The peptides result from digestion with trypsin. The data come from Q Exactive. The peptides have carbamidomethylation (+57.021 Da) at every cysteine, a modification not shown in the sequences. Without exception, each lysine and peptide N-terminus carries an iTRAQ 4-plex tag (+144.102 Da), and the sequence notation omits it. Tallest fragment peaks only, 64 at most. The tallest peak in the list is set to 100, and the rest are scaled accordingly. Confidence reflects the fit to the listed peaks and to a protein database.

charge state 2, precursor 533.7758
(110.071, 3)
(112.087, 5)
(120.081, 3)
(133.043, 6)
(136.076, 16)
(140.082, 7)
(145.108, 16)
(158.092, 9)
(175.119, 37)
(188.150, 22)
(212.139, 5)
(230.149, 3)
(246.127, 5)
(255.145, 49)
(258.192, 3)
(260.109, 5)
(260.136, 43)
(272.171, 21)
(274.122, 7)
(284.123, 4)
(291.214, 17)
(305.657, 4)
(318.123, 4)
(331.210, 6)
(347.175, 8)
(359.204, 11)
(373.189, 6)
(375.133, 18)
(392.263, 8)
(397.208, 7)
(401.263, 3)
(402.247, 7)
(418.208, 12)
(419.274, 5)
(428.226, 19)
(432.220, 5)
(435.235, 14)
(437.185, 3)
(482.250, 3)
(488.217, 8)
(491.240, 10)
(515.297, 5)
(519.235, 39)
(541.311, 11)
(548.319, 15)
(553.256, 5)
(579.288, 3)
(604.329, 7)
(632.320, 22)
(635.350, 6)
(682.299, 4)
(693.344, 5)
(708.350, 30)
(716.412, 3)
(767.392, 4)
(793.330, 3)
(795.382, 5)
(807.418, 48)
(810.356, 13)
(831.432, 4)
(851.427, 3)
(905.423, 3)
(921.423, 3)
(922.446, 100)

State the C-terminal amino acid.
Arginine (R)

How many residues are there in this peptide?
7 residues.

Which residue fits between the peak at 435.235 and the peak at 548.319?
The gap comes to 113.084. The residue that fits is leucine or isoleucine (L/I), residue mass 113.084.

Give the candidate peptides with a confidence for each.
- DVCLYPR, 99%

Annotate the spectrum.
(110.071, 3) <unassigned>
(112.087, 5) <immonium R-17>
(120.081, 3) <unassigned>
(133.043, 6) <immonium C(cam)>
(136.076, 16) <immonium Y>
(140.082, 7) <unassigned>
(145.108, 16) <intact tag>
(158.092, 9) <y1-17>
(175.119, 37) <y1>
(188.150, 22) <unassigned>
(212.139, 5) <unassigned>
(230.149, 3) <unassigned>
(246.127, 5) <int CL-28>
(255.145, 49) <y2-17>
(258.192, 3) <unassigned>
(260.109, 5) <unassigned>
(260.136, 43) <b1>
(272.171, 21) <y2>
(274.122, 7) <int CL>
(284.123, 4) <unassigned>
(291.214, 17) <unassigned>
(305.657, 4) <unassigned>
(318.123, 4) <unassigned>
(331.210, 6) <a2>
(347.175, 8) <unassigned>
(359.204, 11) <b2>
(373.189, 6) <int VCL>
(375.133, 18) <unassigned>
(392.263, 8) <unassigned>
(397.208, 7) <unassigned>
(401.263, 3) <unassigned>
(402.247, 7) <unassigned>
(418.208, 12) <y3-17>
(419.274, 5) <unassigned>
(428.226, 19) <unassigned>
(432.220, 5) <unassigned>
(435.235, 14) <y3>
(437.185, 3) <int CLY>
(482.250, 3) <unassigned>
(488.217, 8) <unassigned>
(491.240, 10) <a3>
(515.297, 5) <unassigned>
(519.235, 39) <b3>
(541.311, 11) <unassigned>
(548.319, 15) <y4>
(553.256, 5) <unassigned>
(579.288, 3) <unassigned>
(604.329, 7) <unassigned>
(632.320, 22) <b4>
(635.350, 6) <unassigned>
(682.299, 4) <unassigned>
(693.344, 5) <unassigned>
(708.350, 30) <y5>
(716.412, 3) <unassigned>
(767.392, 4) <a5>
(793.330, 3) <unassigned>
(795.382, 5) <b5>
(807.418, 48) <y6>
(810.356, 13) <unassigned>
(831.432, 4) <unassigned>
(851.427, 3) <unassigned>
(905.423, 3) <unassigned>
(921.423, 3) <unassigned>
(922.446, 100) <unassigned>